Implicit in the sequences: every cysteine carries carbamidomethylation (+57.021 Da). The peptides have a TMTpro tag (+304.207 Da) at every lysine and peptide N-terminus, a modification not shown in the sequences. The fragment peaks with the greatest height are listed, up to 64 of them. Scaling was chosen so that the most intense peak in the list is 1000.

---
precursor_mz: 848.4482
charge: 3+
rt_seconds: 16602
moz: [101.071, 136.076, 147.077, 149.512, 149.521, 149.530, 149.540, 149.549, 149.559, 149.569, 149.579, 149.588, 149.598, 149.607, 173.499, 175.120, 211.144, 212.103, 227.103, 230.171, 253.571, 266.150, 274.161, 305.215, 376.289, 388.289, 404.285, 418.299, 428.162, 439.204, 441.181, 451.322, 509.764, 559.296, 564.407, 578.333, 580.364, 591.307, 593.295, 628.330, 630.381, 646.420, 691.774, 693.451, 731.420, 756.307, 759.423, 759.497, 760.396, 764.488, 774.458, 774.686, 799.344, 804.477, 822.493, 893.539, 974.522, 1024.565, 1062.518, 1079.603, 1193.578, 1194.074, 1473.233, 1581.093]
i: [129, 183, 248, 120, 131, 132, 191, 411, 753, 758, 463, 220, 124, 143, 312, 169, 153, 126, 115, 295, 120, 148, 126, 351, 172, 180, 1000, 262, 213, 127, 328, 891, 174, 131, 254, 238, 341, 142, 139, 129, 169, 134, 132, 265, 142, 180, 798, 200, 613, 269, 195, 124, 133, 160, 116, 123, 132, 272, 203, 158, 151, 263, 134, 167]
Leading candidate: VPEEPPAPPMDWEALEK (high, 99%)
Molecular formula: C104[13C]14H181N21[15N]4O34S; Monoisotopic mass: 2542.3275 Da; Precursor mass error: -1.8 ppm; Neutral mass: 2542.323 Da; Residues the ladder does not order: P2-E3, P5-A7, P8-D11
Assigned peaks: 266.15: int(PPA); 305.22: intact tag; 376.29: a1; 404.29: b1; 441.18: int(PPMD); 451.32: y1; 580.36: y2; 630.38: b3; 693.45: y3; 756.31: int(PPMDWE); 759.42: b4; 760.40: y10 2+; 764.49: y4; 893.54: y5; 1024.57: b7; 1079.60: y6

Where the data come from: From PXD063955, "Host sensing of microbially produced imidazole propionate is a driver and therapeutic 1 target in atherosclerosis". Biological source: Mus musculus. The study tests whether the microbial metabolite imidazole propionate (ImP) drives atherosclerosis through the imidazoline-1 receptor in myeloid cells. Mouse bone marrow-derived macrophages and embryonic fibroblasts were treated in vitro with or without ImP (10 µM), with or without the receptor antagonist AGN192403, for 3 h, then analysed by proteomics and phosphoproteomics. Proteins were subjected to digestion with trypsin. Fragment spectra were generated by HCD and measured on Orbitrap Fusion.